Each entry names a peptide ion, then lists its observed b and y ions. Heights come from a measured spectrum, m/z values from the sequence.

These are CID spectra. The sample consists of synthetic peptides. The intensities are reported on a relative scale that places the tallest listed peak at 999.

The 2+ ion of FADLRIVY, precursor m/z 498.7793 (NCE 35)
182.0812 380 y1
219.1128 190 b2
281.1496 90 y2
334.1397 110 b3
358.7081 70 b6++
394.2336 619 y3
408.2423 519 b7++
447.2238 30 b4
550.3348 110 y4
603.3250 110 b5
663.4188 100 y5
716.4090 240 b6
778.4457 569 y6
815.4774 999 b7
849.4828 60 y7

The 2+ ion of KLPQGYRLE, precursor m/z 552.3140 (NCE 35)
242.1863 70 b2
422.2454 30 b7++
431.7245 999 y7++
478.7874 60 b8++
488.2665 260 y8++
580.3090 20 y4
637.3304 170 y5
765.3890 60 y6
862.4418 759 y7
956.5676 40 b8
975.5258 90 y8

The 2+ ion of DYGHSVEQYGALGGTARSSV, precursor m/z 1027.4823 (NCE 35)
448.2514 50 y4
473.1779 140 b4
519.2885 60 y5
560.2100 110 b5
620.3362 50 y6
659.2784 150 b6
660.7964 30 b12++
677.3577 150 y7
717.8179 20 b14++
734.3792 639 y8
788.3210 210 b7
847.4632 360 y9
859.9265 410 y17++
881.9108 250 b17++
888.4372 340 y18++
916.3795 270 b8
918.5003 150 y10
925.4268 140 b18++
968.9428 200 b19++
969.9689 999 y19++
975.5218 709 y11
1079.4429 290 b9
1136.4644 90 b10
1138.5851 470 y12
1207.5015 220 b11
1266.6437 410 y13
1320.5854 350 b12
1377.6069 160 b13
1395.6863 649 y14
1434.6284 30 b14
1494.7546 290 y15
1535.6761 30 b15
1581.7867 480 y16
1606.7133 30 b16

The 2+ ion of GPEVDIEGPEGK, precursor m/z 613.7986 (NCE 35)
204.1343 80 y2
284.1241 310 b3
365.1925 20 y7++
383.1925 200 b4
430.2296 190 y4
487.2511 839 y5
498.2195 200 b5
536.7615 30 y10++
585.2878 60 y11++
729.3777 320 y7
740.3461 450 b7
797.3676 120 b8
844.4047 999 y8
943.4731 450 y9
1023.4630 130 b10
1072.5157 120 y10
1080.4844 20 b11

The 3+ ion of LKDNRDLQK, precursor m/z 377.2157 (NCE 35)
147.1128 140 y1
194.6314 20 y3++
242.1863 110 b2
275.1714 20 y2
314.1823 40 b5++
330.1954 50 y5++
357.2133 629 b3
371.6957 919 b6++
387.2169 819 y6++
388.2554 430 y3
428.2378 160 b7++
444.7303 999 y7++
471.2562 40 b4
492.2671 170 b8++
503.2824 30 y4
508.7778 529 y8++
627.3573 30 b5
742.3842 20 b6

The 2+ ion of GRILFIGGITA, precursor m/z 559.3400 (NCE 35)
191.1026 200 y2
407.7503 30 b8++
418.2296 120 y5
440.2980 100 b4
464.2924 200 b9++
514.8162 999 b10++
531.3137 100 y6
587.3664 110 b5
678.3821 80 y7
700.4504 280 b6
757.4719 40 b7
814.4934 90 b8
904.5502 10 y9
927.5775 629 b9